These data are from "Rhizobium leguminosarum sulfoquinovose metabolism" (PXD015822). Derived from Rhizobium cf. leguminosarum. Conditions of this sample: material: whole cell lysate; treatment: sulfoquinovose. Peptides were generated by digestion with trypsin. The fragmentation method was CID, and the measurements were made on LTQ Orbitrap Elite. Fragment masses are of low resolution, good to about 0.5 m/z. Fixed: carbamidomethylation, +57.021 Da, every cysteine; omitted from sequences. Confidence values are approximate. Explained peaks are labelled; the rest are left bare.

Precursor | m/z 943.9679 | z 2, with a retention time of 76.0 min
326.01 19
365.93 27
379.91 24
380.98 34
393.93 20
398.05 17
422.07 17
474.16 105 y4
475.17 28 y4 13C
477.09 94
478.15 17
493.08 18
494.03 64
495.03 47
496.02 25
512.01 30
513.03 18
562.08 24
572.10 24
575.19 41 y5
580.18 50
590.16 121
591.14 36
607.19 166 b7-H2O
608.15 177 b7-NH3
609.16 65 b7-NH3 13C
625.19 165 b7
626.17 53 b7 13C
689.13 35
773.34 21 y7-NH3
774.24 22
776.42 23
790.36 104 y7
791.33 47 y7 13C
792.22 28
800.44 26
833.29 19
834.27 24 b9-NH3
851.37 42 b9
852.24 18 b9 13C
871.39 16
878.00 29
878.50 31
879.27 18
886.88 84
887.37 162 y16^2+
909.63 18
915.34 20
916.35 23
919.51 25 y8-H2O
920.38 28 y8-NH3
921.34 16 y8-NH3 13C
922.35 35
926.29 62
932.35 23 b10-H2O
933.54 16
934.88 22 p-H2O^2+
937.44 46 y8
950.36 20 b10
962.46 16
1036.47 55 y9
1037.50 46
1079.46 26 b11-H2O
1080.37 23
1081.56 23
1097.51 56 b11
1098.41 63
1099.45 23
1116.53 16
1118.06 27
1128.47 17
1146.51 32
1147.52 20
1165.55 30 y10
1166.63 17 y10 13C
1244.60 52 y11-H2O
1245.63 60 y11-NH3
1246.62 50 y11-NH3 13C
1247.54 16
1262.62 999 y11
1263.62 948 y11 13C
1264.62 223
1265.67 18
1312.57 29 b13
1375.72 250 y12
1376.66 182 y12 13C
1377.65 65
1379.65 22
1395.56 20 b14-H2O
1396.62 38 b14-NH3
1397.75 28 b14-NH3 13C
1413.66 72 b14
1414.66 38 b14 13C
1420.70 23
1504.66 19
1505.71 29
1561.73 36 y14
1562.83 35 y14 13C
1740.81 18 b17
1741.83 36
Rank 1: GGPNGELPEVFTNTPMVK
Probability: 99%
Other contenders: nothing close
PTMs: none
Molecular formula: C83H131N21O27S
Precursor error: -1.7 ppm
Matched intensity: 69%
Backbone bonds with an ion: 11 of 17
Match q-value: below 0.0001
Neutral mass: 1885.921 Da